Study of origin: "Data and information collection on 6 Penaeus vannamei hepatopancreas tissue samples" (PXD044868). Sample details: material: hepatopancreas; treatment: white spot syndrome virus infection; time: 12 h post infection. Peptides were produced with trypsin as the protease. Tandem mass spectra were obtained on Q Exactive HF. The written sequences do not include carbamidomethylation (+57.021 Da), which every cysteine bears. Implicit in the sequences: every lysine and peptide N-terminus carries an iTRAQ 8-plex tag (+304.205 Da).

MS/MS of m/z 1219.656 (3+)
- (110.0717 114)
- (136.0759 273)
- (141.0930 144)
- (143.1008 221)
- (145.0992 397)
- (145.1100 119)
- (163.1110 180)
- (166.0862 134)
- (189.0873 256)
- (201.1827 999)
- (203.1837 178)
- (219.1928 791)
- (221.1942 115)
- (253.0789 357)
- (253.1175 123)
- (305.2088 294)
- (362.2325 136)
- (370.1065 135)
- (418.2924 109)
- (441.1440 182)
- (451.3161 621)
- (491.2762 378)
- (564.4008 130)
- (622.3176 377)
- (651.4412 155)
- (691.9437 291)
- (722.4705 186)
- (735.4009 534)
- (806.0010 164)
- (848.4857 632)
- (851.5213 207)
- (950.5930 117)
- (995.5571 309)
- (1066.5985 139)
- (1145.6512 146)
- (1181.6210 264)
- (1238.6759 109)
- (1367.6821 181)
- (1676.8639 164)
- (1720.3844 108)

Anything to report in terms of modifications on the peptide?
None to report.

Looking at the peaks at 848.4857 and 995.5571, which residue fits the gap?
Delta = 147.0714; match: phenylalanine (F) (residue mass 147.0684).

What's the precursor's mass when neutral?
M = (m/z − 1.00728) × 3 = 3655.946 Da.

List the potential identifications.
GEMLLFADADGATTFSDLDKVEASLK
Certainty: very strong

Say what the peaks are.
b1 = 362.2325, y1 = 451.3161, b2 = 491.2762, y2 = 564.4008, b3 = 622.3176, y3 = 651.4412, y7 2+ = 691.9437, y4 = 722.4705, b4 = 735.4009, y9 2+ = 806.0010, b5 = 848.4857, y5 = 851.5213, y6 = 950.5930, b6 = 995.5571, b7 = 1066.5985, y16 2+ = 1145.6512, b8 = 1181.6210, y18 2+ = 1238.6759, b10 = 1367.6821